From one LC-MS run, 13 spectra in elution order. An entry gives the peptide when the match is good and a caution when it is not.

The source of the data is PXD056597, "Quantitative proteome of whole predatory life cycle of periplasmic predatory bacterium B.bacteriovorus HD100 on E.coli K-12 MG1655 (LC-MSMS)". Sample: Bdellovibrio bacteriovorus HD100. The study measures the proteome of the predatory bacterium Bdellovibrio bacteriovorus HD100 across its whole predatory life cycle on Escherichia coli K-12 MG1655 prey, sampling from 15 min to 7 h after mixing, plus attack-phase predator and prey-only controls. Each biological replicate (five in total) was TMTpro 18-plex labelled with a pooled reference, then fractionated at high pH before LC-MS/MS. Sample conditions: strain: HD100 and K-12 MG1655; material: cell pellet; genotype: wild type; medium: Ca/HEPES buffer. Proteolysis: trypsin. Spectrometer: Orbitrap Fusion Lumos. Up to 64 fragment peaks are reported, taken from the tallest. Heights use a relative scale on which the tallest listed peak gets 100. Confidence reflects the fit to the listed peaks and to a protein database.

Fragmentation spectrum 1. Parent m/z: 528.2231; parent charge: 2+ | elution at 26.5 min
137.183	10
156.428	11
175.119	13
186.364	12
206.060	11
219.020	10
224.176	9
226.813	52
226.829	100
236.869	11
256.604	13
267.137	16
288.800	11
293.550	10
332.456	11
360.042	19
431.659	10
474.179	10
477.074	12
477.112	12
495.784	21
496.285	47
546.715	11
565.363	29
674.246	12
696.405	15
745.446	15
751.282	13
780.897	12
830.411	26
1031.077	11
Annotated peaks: nothing assigned
Top candidate: no peptide assigned

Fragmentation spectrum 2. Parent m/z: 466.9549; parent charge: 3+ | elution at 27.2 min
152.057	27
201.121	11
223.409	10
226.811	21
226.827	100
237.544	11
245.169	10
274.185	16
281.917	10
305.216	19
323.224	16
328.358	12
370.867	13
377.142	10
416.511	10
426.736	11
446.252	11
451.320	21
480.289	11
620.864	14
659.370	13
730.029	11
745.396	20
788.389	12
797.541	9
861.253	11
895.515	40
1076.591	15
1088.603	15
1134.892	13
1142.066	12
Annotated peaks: nothing assigned
Top candidate: no peptide assigned

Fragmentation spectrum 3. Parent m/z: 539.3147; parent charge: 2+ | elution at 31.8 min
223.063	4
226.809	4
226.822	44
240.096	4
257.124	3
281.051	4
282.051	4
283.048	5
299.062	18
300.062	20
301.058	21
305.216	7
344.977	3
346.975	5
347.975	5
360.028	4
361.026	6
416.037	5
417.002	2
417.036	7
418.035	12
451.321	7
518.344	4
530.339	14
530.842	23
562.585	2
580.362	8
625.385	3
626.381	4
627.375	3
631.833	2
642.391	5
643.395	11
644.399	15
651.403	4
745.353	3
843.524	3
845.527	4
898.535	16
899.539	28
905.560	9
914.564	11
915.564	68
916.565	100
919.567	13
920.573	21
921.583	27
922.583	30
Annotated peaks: nothing assigned
Top candidate: not identified

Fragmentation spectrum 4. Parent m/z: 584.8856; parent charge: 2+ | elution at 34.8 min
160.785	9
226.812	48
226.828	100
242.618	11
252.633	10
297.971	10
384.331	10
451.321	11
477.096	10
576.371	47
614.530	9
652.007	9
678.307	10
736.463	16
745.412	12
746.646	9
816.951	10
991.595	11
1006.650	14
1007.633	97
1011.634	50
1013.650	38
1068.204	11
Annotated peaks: nothing assigned
Top candidate: none found

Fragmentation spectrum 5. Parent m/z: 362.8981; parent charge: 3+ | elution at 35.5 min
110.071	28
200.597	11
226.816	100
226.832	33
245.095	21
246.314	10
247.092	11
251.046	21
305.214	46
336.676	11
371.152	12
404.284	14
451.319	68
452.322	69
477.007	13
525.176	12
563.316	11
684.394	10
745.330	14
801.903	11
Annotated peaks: nothing assigned
Top candidate: none found

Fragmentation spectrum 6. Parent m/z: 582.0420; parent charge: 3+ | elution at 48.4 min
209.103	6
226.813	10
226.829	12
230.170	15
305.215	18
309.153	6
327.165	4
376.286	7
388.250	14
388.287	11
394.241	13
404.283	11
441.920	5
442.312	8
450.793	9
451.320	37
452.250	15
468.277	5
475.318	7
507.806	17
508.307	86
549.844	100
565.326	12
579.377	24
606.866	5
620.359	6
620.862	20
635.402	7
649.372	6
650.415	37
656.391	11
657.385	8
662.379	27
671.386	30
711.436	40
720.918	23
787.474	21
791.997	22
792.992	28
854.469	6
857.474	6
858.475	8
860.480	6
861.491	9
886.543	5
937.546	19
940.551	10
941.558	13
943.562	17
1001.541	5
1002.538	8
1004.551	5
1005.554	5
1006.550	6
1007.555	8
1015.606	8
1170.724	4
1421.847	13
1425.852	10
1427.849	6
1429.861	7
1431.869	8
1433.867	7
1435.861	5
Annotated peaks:
y1	451.320
cleaved tag	305.215
b1	404.283
b6	861.491
y2²⁺	442.312
b2	475.318
y6²⁺	635.402
a1	376.286
y5	1170.724
Top candidate: (+304.21)-VAVATDK(+304.21)K(+304.21)
Match confidence: 65%
Probable second peptide in the scan: (+304.21)-YK(+304.21)DPQTVVHAQK(+304.21) (4+, m/z 582.34): y2 579.377, y3 650.415, y4 787.474, y5 886.543, b3 1015.606

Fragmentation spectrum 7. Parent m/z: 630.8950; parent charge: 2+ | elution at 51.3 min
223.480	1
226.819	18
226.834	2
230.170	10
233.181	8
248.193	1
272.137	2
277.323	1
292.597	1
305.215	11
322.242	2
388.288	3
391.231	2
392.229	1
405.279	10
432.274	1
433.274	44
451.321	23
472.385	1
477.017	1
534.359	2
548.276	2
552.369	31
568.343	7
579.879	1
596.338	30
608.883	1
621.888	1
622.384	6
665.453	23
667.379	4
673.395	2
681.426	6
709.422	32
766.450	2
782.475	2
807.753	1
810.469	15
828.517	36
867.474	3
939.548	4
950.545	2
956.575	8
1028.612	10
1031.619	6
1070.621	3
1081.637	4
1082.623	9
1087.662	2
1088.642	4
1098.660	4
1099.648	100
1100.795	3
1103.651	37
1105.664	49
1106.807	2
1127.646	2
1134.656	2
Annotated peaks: nothing assigned
Top candidate: no confident match

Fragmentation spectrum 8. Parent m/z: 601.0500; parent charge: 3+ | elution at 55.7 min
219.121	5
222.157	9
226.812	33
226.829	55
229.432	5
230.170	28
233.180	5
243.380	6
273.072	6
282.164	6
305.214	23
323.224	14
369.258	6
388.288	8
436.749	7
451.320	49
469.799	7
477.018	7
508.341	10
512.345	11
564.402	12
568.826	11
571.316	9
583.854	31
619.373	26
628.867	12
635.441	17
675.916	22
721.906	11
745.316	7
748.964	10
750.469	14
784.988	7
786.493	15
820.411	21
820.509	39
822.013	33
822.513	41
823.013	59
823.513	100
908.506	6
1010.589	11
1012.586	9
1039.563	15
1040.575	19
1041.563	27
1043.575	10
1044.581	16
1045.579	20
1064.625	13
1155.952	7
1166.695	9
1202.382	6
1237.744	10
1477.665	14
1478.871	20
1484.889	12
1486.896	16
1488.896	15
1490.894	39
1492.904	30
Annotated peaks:
y1	451.320
b6²⁺	583.854
b7²⁺	619.373
cleaved tag	305.214
b8²⁺	675.916
y3	635.441
y4	750.469
y8	1064.625
y2	564.402
b7	1237.744
b6	1166.695
b4²⁺	469.799
b1²⁺	369.258
Top candidate: (+304.21)-K(+304.21)GSGIDALK(+304.21)
Match confidence: 90%

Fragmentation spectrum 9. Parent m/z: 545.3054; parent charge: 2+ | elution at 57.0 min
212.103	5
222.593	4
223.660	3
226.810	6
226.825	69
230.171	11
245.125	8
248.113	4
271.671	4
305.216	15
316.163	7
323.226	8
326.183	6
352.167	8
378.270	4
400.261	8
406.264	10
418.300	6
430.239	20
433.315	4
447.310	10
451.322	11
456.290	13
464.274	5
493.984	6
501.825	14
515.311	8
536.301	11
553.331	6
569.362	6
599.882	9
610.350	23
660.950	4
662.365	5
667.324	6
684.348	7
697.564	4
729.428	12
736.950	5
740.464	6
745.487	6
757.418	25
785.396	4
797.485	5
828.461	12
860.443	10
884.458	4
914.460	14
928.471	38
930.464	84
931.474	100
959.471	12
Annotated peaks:
b4	757.418
b3	610.350
cleaved tag	305.216
a4	729.428
b5	828.461
p-H2O²⁺	536.301
b1	406.264
y2-NH3	245.125
y6	684.348
y3-NH3	316.163
b2	553.331
y6-NH3	667.324
a1	378.270
Top candidate: (+304.21)-TFGFASR
Match confidence: 80%

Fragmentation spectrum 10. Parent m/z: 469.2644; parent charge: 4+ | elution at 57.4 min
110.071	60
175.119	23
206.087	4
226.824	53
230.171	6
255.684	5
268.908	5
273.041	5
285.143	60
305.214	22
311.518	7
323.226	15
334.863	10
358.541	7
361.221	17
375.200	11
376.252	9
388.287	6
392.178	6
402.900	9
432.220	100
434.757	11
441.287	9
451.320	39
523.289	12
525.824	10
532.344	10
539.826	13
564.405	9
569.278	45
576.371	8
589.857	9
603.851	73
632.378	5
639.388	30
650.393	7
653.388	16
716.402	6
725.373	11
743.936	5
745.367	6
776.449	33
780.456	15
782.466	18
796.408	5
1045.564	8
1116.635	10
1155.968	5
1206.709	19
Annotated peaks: nothing assigned
Top candidate: unknown

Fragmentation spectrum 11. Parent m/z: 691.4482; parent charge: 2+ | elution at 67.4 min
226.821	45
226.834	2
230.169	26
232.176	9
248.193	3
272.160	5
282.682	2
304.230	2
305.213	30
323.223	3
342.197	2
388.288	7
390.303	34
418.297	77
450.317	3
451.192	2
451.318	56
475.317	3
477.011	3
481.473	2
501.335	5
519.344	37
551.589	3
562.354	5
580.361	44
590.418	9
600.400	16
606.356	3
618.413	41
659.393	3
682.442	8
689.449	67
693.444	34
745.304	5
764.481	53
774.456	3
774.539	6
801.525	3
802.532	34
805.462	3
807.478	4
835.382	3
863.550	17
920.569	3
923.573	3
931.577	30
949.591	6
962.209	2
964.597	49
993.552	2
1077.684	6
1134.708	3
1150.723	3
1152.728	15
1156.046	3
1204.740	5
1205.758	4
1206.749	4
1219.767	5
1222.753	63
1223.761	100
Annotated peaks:
b1	418.297
b4	689.449
y1	451.318
y4	764.481
y6	964.597
y2	580.361
b3	618.413
b2	519.344
b5	802.532
y3	693.444
a1	390.303
cleaved tag	305.213
b6	931.577
y5	863.550
b3-H2O	600.400
a3	590.418
p-H2O²⁺	682.442
a5	774.539
int(TVA)	272.160
y2-H2O	562.354
b2-H2O	501.335
Top candidate: (+304.21)-ITVAIEK(+304.21)
Match confidence: 95%

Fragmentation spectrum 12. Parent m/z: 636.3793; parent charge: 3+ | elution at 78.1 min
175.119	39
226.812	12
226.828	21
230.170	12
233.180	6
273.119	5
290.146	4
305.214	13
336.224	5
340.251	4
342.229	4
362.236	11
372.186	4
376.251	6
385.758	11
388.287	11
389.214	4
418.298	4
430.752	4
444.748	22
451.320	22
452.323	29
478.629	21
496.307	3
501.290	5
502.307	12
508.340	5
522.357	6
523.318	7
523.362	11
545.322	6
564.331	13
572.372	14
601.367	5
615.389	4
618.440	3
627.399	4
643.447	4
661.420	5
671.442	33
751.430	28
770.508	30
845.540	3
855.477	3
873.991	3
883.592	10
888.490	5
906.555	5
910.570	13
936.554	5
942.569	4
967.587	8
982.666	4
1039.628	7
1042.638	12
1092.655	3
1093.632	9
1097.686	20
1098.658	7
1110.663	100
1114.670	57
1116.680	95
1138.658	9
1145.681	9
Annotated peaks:
b4	751.430
b5²⁺	444.748
cleaved tag	305.214
b2	523.318
b1	376.251
b6²⁺	501.290
b5	888.490
y6	906.555
Top candidate: (+304.21)-AFIDHLK(+304.21)AEGVV
Match confidence: 65%
Probable second peptide in the scan: (+304.21)-GPLVVLVDR (2+, m/z 636.40): y1 175.119, y2 290.146, y3 389.214, b3 572.372, y5 601.367, b4 671.442, b5 770.508, b6 883.592, y8 910.570, b7 982.666, b8 1097.686

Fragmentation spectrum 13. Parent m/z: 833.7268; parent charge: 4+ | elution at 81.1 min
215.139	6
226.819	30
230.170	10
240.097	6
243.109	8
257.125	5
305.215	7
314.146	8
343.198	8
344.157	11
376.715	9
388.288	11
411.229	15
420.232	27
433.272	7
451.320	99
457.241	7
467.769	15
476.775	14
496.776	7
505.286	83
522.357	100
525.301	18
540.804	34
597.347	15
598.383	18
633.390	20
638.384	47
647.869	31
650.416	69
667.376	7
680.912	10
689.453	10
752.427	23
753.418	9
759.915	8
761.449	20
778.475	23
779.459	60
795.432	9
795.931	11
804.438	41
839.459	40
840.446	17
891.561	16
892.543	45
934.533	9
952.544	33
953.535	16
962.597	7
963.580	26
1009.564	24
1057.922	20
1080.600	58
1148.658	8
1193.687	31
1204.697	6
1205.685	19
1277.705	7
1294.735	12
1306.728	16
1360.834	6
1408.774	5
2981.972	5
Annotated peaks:
y1	451.320
y4	778.475
y4-NH3	761.449
y11³⁺	598.383
y18²⁺	1306.728
y5	891.561
y10²⁺	680.912
cleaved tag	305.215
b1	433.272
b18²⁺	1277.705
y10	1360.834
Top candidate: (+304.21)-QGMVDESLLFDK(+304.21)PATSLIGNRK(+304.21)
Match confidence: 85%